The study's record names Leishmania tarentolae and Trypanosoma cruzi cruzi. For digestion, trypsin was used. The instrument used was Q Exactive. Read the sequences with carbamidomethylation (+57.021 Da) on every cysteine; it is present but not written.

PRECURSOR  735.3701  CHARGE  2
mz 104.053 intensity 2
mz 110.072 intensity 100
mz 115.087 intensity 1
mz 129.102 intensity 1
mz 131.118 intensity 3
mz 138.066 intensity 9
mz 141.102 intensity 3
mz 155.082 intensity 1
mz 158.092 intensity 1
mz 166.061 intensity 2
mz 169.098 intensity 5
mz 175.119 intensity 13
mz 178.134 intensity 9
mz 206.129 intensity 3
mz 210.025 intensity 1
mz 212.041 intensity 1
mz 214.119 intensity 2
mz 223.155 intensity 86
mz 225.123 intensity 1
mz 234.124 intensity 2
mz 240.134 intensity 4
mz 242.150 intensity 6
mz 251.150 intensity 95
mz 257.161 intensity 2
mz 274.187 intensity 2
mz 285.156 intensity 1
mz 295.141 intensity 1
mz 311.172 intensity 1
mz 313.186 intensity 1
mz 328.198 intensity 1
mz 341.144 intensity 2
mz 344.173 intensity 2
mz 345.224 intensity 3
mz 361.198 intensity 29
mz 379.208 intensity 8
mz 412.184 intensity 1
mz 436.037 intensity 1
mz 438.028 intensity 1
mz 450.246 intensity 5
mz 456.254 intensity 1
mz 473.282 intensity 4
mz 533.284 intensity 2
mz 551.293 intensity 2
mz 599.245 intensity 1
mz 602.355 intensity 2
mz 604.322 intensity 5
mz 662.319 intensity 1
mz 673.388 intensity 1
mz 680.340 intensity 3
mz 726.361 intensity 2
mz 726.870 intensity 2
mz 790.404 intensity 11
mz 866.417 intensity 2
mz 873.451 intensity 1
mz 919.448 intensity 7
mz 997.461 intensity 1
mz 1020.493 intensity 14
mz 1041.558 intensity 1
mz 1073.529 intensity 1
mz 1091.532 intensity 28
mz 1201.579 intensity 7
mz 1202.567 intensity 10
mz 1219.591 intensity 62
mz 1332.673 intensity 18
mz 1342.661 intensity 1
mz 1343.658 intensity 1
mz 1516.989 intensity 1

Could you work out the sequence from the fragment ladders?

Precursor: m/z 735.3701; charge: 2+; neutral mass: 1468.726 Da.

We read the y series from the C-terminus, starting from water plus a proton (19.018):
y1 175.119: +156.101 = R
y2 274.187: +99.068 = V
y3 345.224: +71.037 = A
y4 473.282: +128.058 = Q
y5 604.322: +131.040 = M
y6 790.404: +186.082 = W
y7 919.448: +129.044 = E
y8 1020.493: +101.045 = T
y9 1091.532: +71.039 = A
y10 1219.591: +128.059 = Q
y11 1332.673: +113.082 = L/I
What remains between the final y ion and the whole peptide (MH+)? 137.06 = H

The b series is read from the N-terminus and starts from a proton (1.007):
b2 251.150: +250.143 = possibly H + L/I
b3 379.208: +128.058 = Q
b4 450.246: +71.038 = A
b5 551.293: +101.047 = T
b6 680.340: +129.047 = E
b7 866.417: +186.077 = W
b8 997.461: +131.044 = M

Spectrum assigned to HLQATEWMQAVR (calc. 1468.725 Da). Caveat: nothing in these steps tells L from I.

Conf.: very high, 99%
Peak labels:
M immonium: 104.053
H immonium: 110.072
y1-NH3: 158.092
y1: 175.119
a2: 223.155
int(LQ): 242.150
b2: 251.150
y2-NH3: 257.161
y2: 274.187
int(LQA): 313.186
y3-NH3: 328.198
y3: 345.224
b3-H2O: 361.198
b3: 379.208
b4: 450.246
y4-NH3: 456.254
y4: 473.282
b5-H2O: 533.284
b5: 551.293
y5: 604.322
b6: 680.340
parent-H2O++: 726.361
y6: 790.404
b7: 866.417
y7: 919.448
b8: 997.461
y8: 1020.493
y9-H2O: 1073.529
y9: 1091.532
y10-H2O: 1201.579
y10-NH3: 1202.567
y10: 1219.591
y11: 1332.673